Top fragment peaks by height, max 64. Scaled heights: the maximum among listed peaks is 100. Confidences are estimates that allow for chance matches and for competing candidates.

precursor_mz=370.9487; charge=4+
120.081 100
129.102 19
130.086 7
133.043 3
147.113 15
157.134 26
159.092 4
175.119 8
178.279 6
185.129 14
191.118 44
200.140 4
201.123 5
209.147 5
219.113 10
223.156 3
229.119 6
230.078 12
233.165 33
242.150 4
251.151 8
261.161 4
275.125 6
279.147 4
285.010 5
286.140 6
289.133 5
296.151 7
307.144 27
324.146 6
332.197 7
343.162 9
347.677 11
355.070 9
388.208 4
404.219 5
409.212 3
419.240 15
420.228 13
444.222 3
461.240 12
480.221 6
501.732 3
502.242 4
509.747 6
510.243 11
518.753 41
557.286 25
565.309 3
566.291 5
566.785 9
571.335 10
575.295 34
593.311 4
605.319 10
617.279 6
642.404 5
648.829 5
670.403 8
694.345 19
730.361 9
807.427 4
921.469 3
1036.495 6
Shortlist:
  LAFIDNLHHLC(+57.02)K 99%
Chemical formula: C67H105N19O17S | Calculated mass: 1479.7657 Da | Precursor mass error: +0.0 ppm | Explained intensity: 80% | Cleavages seen: 10 of 11 | Source protein: Serine/threonine-protein kinase ATR (Atr, Q9JKK8) | Position in protein: 780-791 | Organism: Mus musculus
Peak identities:
* 147.113 = y1
* 307.144 = y2
* 420.228 = y3
* 557.286 = y4
* 279.147 = y4++
* 694.345 = y5
* 347.677 = y5++
* 807.427 = y6
* 404.219 = y6++
* 921.469 = y7
* 461.240 = y7++
* 1036.495 = y8
* 518.753 = y8++
* 575.295 = y9++
* 648.829 = y10++
* 185.129 = b2
* 332.197 = b3
* 129.102 = y1-H2O
* 130.086 = y1-NH3
* 289.133 = y2-H2O
* 509.747 = y8-H2O++
* 510.243 = y8-NH3++
* 566.291 = y9-H2O++
* 566.785 = y9-NH3++
* 157.134 = a2
* 191.118 = int(AF-CO)
* 201.123 = int(ID-CO)
* 219.113 = int(AF)
* 223.156 = int(LH-CO)
* 229.119 = int(ID)
* 230.078 = int(DN)
* 233.165 = int(FI-CO)
* 251.151 = int(LH)
* 261.161 = int(FI)
* 275.125 = int(HH)
* 343.162 = int(IDN)
* 388.208 = int(LHH)
* 480.221 = int(DNLH)
* 120.081 = imm. F
* 133.043 = imm. C(cam)

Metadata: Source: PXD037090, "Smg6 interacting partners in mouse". The biological material was derived from Mus musculus. Sample details: material: chromatoid body from testis; genotype: control (Smg6 floxed, Ngn3-Cre negative); extract: DDX4 immunoprecipitation (chromatoid body isolation). Digestion of the proteins employed trypsin. The instrument in this experiment was LTQ Orbitrap Elite; ions were fragmented by HCD.